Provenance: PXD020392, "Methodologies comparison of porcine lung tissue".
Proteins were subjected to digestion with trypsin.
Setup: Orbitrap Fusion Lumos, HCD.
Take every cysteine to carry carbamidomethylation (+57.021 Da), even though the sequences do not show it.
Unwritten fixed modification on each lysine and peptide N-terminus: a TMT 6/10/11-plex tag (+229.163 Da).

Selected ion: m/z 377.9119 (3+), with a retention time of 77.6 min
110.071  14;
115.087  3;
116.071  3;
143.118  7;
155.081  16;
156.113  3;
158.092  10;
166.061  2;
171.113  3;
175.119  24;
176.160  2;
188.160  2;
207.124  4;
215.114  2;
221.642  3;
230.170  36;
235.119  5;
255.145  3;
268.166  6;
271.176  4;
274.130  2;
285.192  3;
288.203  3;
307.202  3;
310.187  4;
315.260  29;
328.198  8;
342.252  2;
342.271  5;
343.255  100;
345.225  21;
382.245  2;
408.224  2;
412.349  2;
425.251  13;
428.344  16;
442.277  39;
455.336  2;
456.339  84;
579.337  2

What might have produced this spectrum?
LLPHPGLR (prob. 0.99)

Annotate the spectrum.
  175.119 y1
  288.203 y2
  345.225 y3
  442.277 y4
  221.642 y4 2+
  579.337 y5
  343.255 b1
  456.339 b2
  158.092 y1-NH3
  271.176 y2-NH3
  328.198 y3-NH3
  425.251 y4-NH3
  315.260 a1
  428.344 a2
  143.118 internal GL-CO
  155.081 internal PG
  171.113 internal GL
  207.124 internal PH-CO
  235.119 internal PH
  268.166 internal PGL
  110.071 immonium H
  230.170 whole tag

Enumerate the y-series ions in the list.
y1, y2, y3, y4 and y5.

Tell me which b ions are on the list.
b1 and b2.

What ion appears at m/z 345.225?
The signal at m/z 345.225 is annotated y3: the last 3 residues (GLR), charge 1+.